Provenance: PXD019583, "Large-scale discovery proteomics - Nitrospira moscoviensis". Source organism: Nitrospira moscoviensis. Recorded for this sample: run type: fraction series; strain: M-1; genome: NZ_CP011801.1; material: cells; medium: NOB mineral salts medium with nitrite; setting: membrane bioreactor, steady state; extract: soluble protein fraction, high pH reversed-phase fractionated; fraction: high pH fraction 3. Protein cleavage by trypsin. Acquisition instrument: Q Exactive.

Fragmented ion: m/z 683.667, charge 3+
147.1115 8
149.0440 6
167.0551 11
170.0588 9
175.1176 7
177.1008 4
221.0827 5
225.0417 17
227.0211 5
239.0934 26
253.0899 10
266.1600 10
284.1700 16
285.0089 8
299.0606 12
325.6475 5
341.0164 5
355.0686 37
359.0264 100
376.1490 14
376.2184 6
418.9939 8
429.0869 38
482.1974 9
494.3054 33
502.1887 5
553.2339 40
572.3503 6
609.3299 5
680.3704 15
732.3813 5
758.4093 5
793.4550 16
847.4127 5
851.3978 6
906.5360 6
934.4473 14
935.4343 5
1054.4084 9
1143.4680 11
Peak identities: [(147.1115, "y1"), (284.1700, "y2"), (494.3054, "y4"), (609.3299, "y5"), (680.3704, "y6"), (793.4550, "y7"), (906.5360, "y8"), (253.0899, "b2"), (482.1974, "b4"), (553.2339, "b5"), (325.6475, "b6²⁺"), (1143.4680, "b11"), (266.1600, "y2-H2O"), (1054.4084, "b10-H2O"), (376.1490, "int. PYD")]
Shortlist:
- HDTQAPYDGSALIADPIHK | very high
Mods: none
Share of listed intensity explained: 37%
Precursor neutral mass: 2047.979 Da